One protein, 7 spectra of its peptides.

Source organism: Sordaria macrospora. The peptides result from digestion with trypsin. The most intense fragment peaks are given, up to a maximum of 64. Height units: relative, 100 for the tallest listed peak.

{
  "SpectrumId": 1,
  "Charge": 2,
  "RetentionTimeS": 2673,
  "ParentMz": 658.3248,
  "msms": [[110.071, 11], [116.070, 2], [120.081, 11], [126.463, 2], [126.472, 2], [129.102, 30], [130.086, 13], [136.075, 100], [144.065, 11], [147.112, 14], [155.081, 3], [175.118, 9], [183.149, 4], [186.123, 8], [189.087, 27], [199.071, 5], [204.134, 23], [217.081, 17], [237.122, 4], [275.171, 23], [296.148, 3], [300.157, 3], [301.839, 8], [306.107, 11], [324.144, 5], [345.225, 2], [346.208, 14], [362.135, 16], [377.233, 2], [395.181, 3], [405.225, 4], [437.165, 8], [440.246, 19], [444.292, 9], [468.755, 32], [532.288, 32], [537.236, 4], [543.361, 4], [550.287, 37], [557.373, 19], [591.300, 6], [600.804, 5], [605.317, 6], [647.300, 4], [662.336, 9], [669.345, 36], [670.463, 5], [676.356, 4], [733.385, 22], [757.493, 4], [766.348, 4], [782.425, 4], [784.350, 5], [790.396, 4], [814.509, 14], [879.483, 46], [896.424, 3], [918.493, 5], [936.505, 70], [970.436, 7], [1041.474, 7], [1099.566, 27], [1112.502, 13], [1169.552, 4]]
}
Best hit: DTYGPLHWAAGK
Assignment confidence: near certain
Labelled peaks:
m/z 147.112: y1+
m/z 204.134: y2+
m/z 275.171: y3+
m/z 346.208: y4+
m/z 532.288: y5+
m/z 669.345: y6+
m/z 782.425: y7+
m/z 879.483: y8+
m/z 440.246: y8++
m/z 936.505: y9+
m/z 468.755: y9++
m/z 1099.566: y10+
m/z 550.287: y10++
m/z 600.804: y11++
m/z 217.081: b2+
m/z 437.165: b4+
m/z 647.300: b6+
m/z 784.350: b7+
m/z 970.436: b8+
m/z 1041.474: b9+
m/z 1112.502: b10+
m/z 129.102: y1-H2O+
m/z 130.086: y1-NH3+
m/z 186.123: y2-H2O+
m/z 199.071: b2-H2O+
m/z 362.135: b3-H2O+
m/z 766.348: b7-H2O+
m/z 189.087: a2+
m/z 155.081: GP internal
m/z 296.148: HW-CO internal
m/z 324.144: HW internal
m/z 395.181: HWA internal
m/z 405.225: GPLH internal
m/z 605.317: PLHWA internal
m/z 676.356: PLHWAA internal
m/z 110.071: immonium H
m/z 136.075: immonium Y

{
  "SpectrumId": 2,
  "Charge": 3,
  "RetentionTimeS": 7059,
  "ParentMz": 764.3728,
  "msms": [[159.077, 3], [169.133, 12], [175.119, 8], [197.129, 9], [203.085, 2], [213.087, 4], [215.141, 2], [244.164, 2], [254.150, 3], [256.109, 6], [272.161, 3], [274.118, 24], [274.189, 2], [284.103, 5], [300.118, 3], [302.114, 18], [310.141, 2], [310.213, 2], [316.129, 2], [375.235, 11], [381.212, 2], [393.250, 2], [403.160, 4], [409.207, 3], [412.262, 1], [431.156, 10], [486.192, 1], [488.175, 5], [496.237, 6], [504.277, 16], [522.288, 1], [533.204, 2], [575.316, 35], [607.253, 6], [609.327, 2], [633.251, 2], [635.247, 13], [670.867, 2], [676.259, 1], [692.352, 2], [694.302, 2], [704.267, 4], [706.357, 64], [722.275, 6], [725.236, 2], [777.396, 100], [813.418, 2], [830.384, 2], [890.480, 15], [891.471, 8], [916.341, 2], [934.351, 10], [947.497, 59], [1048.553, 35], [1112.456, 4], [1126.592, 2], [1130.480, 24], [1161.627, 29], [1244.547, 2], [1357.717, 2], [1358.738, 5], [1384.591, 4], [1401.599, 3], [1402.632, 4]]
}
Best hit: N[+0.9840]WEGFSPDPVLTGIAMAETVR
Assignment confidence: near certain
Labelled peaks:
m/z 175.119: y1+
m/z 274.189: y2+
m/z 375.235: y3+
m/z 504.277: y4+
m/z 575.316: y5+
m/z 706.357: y6+
m/z 777.396: y7+
m/z 890.480: y8+
m/z 947.497: y9+
m/z 1048.553: y10+
m/z 1161.627: y11+
m/z 302.114: b2+
m/z 431.156: b3+
m/z 488.175: b4+
m/z 635.247: b5+
m/z 722.275: b6+
m/z 934.351: b8+
m/z 1130.480: b10+
m/z 670.867: y13-NH3++
m/z 284.103: b2-H2O+
m/z 704.267: b6-H2O+
m/z 916.341: b8-H2O+
m/z 1112.456: b10-H2O+
m/z 1384.591: b13-NH3+
m/z 274.118: a2+
m/z 403.160: a3+
m/z 607.253: a5+
m/z 159.077: TG internal
m/z 169.133: PV-CO internal
m/z 197.129: PV internal
m/z 203.085: AM internal
m/z 213.087: PD internal
m/z 215.141: LT internal
m/z 254.150: LTG-H2O internal
m/z 272.161: LTG internal
m/z 300.118: SPD internal
m/z 310.141: PDP internal
m/z 310.213: PVL internal
m/z 316.129: WE internal
m/z 409.207: PDPV internal

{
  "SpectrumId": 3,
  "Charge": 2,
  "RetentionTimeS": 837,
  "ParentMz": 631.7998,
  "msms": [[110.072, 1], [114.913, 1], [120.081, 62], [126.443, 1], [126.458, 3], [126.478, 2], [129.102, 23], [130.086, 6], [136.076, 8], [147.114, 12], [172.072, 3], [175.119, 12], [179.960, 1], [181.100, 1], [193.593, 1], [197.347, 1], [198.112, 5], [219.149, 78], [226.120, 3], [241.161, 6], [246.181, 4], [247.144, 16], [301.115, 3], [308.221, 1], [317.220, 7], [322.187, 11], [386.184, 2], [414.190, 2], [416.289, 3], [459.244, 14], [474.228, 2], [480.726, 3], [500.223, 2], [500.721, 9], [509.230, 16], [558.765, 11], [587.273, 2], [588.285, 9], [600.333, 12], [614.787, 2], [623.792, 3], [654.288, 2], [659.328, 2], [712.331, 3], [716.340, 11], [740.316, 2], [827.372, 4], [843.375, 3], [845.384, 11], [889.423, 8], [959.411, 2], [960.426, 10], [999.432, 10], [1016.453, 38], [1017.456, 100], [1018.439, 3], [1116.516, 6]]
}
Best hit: FVGNEQEHFR
Assignment confidence: near certain
Labelled peaks:
m/z 175.119: y1+
m/z 322.187: y2+
m/z 459.244: y3+
m/z 588.285: y4+
m/z 716.340: y5+
m/z 845.384: y6+
m/z 1016.453: y8+
m/z 247.144: b2+
m/z 827.372: y6-H2O+
m/z 414.190: y6-H2O++
m/z 999.432: y8-NH3+
m/z 500.223: y8-NH3++
m/z 219.149: a2+
m/z 172.072: GN internal
m/z 301.115: GNE internal
m/z 110.072: immonium H
m/z 120.081: immonium F

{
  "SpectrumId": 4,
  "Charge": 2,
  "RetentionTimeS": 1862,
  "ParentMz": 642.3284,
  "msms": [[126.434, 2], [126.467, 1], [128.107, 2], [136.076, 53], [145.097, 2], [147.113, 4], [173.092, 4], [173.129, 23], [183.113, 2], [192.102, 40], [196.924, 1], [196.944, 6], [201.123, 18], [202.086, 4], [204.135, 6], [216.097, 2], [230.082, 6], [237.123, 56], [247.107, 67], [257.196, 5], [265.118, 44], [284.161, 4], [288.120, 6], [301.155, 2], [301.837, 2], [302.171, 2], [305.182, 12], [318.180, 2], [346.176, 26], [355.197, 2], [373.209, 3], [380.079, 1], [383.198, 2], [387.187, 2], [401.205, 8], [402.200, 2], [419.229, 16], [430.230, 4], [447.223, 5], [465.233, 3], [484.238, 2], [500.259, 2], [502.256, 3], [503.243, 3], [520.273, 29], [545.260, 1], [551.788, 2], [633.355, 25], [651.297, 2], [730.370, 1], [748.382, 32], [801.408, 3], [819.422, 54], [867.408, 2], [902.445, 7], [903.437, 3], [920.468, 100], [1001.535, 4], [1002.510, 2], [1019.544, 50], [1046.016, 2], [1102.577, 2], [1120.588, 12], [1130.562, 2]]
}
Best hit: YTVTADITNTGK
Assignment confidence: near certain
Labelled peaks:
m/z 147.113: y1+
m/z 204.135: y2+
m/z 305.182: y3+
m/z 419.229: y4+
m/z 520.273: y5+
m/z 633.355: y6+
m/z 748.382: y7+
m/z 819.422: y8+
m/z 920.468: y9+
m/z 1019.544: y10+
m/z 1120.588: y11+
m/z 265.118: b2+
m/z 465.233: b4+
m/z 651.297: b6+
m/z 402.200: y4-NH3+
m/z 502.256: y5-H2O+
m/z 503.243: y5-NH3+
m/z 730.370: y7-H2O+
m/z 801.408: y8-H2O+
m/z 401.205: y8-H2O++
m/z 903.437: y9-NH3+
m/z 1001.535: y10-H2O+
m/z 1002.510: y10-NH3+
m/z 1102.577: y11-H2O+
m/z 551.788: y11-H2O++
m/z 247.107: b2-H2O+
m/z 346.176: b3-H2O+
m/z 447.223: b4-H2O+
m/z 237.123: a2+
m/z 145.097: TA-CO internal
m/z 173.092: TA internal
m/z 173.129: TV-CO internal
m/z 183.113: TV-H2O internal
m/z 201.123: TV internal
m/z 216.097: TN internal
m/z 284.161: TVT-H2O internal
m/z 288.120: TAD internal
m/z 302.171: TVT internal
m/z 373.209: TVTA internal
m/z 387.187: VTAD internal
m/z 430.230: ITNT internal
m/z 136.076: immonium Y

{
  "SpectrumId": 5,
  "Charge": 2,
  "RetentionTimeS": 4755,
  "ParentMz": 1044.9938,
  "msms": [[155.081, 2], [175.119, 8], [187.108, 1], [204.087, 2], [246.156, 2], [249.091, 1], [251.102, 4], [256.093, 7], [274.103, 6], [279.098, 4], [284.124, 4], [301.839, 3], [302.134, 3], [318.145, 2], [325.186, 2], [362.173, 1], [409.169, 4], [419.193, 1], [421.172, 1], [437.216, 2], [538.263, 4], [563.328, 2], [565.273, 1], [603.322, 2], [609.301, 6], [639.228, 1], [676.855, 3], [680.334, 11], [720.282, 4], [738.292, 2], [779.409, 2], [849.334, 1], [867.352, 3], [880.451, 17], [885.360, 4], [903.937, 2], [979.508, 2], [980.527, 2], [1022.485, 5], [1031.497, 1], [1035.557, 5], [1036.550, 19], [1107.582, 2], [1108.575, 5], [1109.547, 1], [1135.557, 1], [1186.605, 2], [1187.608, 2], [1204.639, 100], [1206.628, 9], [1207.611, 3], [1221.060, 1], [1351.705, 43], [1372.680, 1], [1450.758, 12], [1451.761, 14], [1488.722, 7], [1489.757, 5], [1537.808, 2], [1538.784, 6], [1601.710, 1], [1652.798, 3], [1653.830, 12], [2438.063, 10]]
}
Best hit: GTDYN[+0.9840]SVFPAGVTVAATFDR
Assignment confidence: very likely
Labelled peaks:
m/z 175.119: y1+
m/z 437.216: y3+
m/z 538.263: y4+
m/z 609.301: y5+
m/z 680.334: y6+
m/z 779.409: y7+
m/z 880.451: y8+
m/z 979.508: y9+
m/z 1036.550: y10+
m/z 1107.582: y11+
m/z 1204.639: y12+
m/z 1351.705: y13+
m/z 1450.758: y14+
m/z 1537.808: y15+
m/z 274.103: b3+
m/z 639.228: b6+
m/z 738.292: b7+
m/z 885.360: b8+
m/z 1652.798: b17+
m/z 1186.605: y12-H2O+
m/z 1187.608: y12-NH3+
m/z 256.093: b3-H2O+
m/z 720.282: b7-H2O+
m/z 867.352: b8-H2O+
m/z 187.108: SV internal
m/z 251.102: DY-CO internal
m/z 279.098: DY internal
m/z 284.124: N[+0.9840]SV-H2O internal
m/z 302.134: N[+0.9840]SV internal
m/z 325.186: PAGV internal
m/z 1451.761: y14+ iso1

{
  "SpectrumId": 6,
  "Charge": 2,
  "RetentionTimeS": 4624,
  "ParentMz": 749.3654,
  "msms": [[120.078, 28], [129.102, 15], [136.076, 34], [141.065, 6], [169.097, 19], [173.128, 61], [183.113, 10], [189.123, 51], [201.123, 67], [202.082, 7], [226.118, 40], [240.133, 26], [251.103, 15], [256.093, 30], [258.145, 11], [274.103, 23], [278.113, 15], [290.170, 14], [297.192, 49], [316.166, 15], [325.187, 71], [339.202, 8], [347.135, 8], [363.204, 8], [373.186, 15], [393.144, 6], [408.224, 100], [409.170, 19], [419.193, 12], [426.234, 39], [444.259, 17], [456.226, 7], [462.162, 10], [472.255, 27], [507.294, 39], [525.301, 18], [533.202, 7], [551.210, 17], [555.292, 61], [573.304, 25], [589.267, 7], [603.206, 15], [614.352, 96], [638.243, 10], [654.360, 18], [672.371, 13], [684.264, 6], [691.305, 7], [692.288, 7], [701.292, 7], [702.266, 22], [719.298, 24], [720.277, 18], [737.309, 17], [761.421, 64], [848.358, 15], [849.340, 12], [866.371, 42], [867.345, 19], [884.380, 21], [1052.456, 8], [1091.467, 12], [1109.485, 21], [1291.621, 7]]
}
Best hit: GTDYNSVFPAGVTVA
Assignment confidence: near certain
Labelled peaks:
m/z 189.123: y2+
m/z 290.170: y3+
m/z 614.352: y7+
m/z 761.421: y8+
m/z 274.103: b3+
m/z 551.210: b5+
m/z 638.243: b6+
m/z 737.309: b7+
m/z 884.380: b8+
m/z 1052.456: b10+
m/z 1109.485: b11+
m/z 141.065: b2-H2O+
m/z 256.093: b3-H2O+
m/z 533.202: b5-H2O+
m/z 719.298: b7-H2O+
m/z 720.277: b7-NH3+
m/z 866.371: b8-H2O+
m/z 867.345: b8-NH3+
m/z 1091.467: b11-H2O+
m/z 226.118: PAG internal
m/z 240.133: GVT-H2O internal
m/z 258.145: GVT internal
m/z 316.166: FPA internal
m/z 325.187: PAGV internal
m/z 373.186: FPAG internal
m/z 393.144: DYN internal
m/z 426.234: PAGVT internal
m/z 525.301: PAGVTV internal
m/z 120.078: immonium F
m/z 136.076: immonium Y

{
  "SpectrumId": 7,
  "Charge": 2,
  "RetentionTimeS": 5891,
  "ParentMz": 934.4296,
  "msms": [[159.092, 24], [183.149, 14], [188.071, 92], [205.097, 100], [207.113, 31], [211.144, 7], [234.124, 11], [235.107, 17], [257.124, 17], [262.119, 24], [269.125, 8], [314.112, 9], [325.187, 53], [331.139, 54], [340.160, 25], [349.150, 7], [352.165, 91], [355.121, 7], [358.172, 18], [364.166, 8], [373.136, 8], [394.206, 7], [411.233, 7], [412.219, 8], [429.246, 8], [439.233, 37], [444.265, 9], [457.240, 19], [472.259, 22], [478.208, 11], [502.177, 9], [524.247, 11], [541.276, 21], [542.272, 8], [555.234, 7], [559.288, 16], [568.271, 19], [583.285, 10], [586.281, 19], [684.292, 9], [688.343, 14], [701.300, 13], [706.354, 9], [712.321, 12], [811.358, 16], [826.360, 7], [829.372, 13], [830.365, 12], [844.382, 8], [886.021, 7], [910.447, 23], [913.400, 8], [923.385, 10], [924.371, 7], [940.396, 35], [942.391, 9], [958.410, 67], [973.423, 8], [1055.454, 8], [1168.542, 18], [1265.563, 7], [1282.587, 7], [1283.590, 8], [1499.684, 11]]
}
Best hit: AGQTVEDQEPINFSFW
Assignment confidence: near certain
Labelled peaks:
m/z 205.097: y1+
m/z 352.165: y2+
m/z 910.447: y7+
m/z 257.124: b3+
m/z 358.172: b4+
m/z 457.240: b5+
m/z 586.281: b6+
m/z 701.300: b7+
m/z 829.372: b8+
m/z 958.410: b9+
m/z 1055.454: b10+
m/z 1168.542: b11+
m/z 1282.587: b12+
m/z 340.160: b4-H2O+
m/z 439.233: b5-H2O+
m/z 568.271: b6-H2O+
m/z 684.292: b7-NH3+
m/z 811.358: b8-H2O+
m/z 940.396: b9-H2O+
m/z 1265.563: b12-NH3+
m/z 1499.684: b14-NH3+
m/z 429.246: a5+
m/z 183.149: PI-CO internal
m/z 207.113: FS-CO internal
m/z 211.144: PI internal
m/z 234.124: NF-CO internal
m/z 235.107: FS internal
m/z 262.119: NF internal
m/z 325.187: PIN internal
m/z 331.139: NFS-H2O internal
m/z 349.150: NFS internal
m/z 355.121: EDQ-H2O internal
m/z 373.136: EDQ internal
m/z 472.259: PINF internal
m/z 502.177: EDQE internal
m/z 559.288: PINFS internal
m/z 706.354: PINFSF internal
m/z 159.092: immonium W
m/z 1283.590: b12+ iso1

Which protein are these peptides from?
Beta-glucosidase cel3A (SMACR_04515, A0A8S8ZR20).

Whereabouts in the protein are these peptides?
GTDYNSVFPAGVTVA (113-127), GTDYNSVFPAGVTVAATFDR (113-132), NWEGFSPDPVLTGIAMAETVR (171-191), FVGNEQEHFR (205-214), AGQTVEDQEPINFSFW (358-373), DTYGPLHWAAGK (376-387), YTVTADITNTGK (781-792).

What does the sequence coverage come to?
91 of its 875 residues (10%).